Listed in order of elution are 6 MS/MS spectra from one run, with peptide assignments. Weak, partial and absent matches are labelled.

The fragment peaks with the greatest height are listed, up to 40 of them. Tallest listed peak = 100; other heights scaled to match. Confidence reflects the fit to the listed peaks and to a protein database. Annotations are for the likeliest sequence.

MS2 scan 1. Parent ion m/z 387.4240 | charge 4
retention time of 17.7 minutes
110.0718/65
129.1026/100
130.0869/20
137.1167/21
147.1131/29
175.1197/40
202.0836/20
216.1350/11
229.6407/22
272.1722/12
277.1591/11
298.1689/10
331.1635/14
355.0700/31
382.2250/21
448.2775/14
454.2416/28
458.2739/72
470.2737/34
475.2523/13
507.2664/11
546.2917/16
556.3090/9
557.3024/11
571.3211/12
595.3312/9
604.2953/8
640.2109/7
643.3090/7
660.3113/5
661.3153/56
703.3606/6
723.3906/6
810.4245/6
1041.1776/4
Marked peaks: no assignments
Possible peptides: no reliable match

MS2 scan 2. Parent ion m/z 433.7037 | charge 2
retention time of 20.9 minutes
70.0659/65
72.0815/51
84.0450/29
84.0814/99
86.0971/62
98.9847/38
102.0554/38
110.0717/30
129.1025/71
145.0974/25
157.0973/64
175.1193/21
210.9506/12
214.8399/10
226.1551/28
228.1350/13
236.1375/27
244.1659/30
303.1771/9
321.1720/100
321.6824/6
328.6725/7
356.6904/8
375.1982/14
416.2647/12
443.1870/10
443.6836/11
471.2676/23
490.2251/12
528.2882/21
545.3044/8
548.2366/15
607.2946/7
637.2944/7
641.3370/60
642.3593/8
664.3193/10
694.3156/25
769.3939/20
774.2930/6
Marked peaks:
y4+ 375.1982
y5+ 490.2251
y6+ 637.2944
y7+ 694.3156
y1-H2O+ 129.1025
a2+ 145.0974
immonium K-NH3 84.0814
Possible peptides: {"ATGFDGGNK": "90%"}
Calculated monoisotopic mass: 865.3930 Da
Backbone bonds with an ion: 4 of 8

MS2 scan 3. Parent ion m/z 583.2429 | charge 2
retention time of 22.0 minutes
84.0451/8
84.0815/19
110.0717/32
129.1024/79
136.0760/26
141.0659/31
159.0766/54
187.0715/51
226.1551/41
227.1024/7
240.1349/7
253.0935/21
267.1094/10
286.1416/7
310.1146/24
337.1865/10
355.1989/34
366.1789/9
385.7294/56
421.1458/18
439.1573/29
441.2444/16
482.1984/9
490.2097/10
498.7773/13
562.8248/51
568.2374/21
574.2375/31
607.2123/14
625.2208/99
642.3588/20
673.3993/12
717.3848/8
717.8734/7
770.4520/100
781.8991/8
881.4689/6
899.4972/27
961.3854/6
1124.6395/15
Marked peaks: no assignments
Possible peptides: unidentified
Some peaks fit a peptide that may have been co-isolated: GEEGHDPKEPEQLRK (3+), giving b2+ 187.0715, b6+ 625.2208, y5+ 673.3993, y6+ 770.4520, y7+ 899.4972, y9+ 1124.6395

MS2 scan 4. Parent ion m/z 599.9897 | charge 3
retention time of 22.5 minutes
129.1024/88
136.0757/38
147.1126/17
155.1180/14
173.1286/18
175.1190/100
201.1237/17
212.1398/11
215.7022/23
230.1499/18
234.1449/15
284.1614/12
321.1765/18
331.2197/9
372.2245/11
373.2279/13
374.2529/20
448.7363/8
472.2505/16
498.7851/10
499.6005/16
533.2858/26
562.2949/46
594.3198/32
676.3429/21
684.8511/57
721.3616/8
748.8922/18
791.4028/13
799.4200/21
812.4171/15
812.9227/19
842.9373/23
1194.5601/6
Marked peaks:
y1+ 175.1190
y2+ 331.2197
y8++ 498.7851
y11++ 684.8511
y12++ 748.8922
y12+++ 499.6005
y13++ 799.4200
y13+++ 533.2858
y14++ 842.9373
y14+++ 562.2949
b2+ 201.1237
b14++ 812.4171
y11-NH3++ 676.3429
b3-H2O+ 284.1614
a2+ 173.1286
parent-NH3+++ 594.3198
int(TK-H2O) 212.1398
int(TK) 230.1499
b14++ isotope 812.9227
Possible peptides: {"ISTKNEEPVRSPERR": "95%"}
Calculated monoisotopic mass: 1796.9493 Da
Backbone bonds with an ion: 7 of 14
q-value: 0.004
Taxon: Mus musculus

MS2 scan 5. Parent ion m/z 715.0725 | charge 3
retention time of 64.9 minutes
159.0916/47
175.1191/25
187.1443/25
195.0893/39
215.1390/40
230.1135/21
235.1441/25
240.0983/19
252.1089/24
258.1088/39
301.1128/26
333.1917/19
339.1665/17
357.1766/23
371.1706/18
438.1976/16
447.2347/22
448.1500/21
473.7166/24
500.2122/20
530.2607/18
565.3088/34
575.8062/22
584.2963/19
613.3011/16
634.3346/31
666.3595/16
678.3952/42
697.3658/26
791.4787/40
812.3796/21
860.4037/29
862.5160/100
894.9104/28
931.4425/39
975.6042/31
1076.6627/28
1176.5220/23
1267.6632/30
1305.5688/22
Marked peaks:
y1+ 175.1191
y4+ 565.3088
y5+ 678.3952
y6+ 791.4787
y7+ 862.5160
y8+ 975.6042
b10-H2O++ 575.8062
Possible peptides: {"LHNK[+14.0157]PTFSQTIALLNIYR": "90%"}
Calculated monoisotopic mass: 2142.1950 Da
Backbone bonds with an ion: 6 of 17
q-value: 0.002
Taxon: Mus musculus

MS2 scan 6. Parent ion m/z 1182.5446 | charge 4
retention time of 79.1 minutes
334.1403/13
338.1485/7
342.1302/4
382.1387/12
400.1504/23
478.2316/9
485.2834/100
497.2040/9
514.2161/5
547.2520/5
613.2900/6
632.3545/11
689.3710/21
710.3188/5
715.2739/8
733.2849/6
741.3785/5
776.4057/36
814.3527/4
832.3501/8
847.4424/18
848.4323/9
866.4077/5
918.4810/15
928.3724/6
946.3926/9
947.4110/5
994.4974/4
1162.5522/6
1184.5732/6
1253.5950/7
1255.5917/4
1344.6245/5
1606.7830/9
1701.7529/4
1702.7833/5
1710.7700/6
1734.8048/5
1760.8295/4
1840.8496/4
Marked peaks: no assignments
Possible peptides: unknown

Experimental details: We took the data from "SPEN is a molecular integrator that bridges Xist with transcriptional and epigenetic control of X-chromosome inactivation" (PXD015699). Species: Mus musculus. Sample conditions: material: nuclear extract; extract: GFP-trap immunoprecipitate. Proteolysis: trypsin. The instrument in this experiment was Q Exactive HF-X; ions were fragmented by HCD.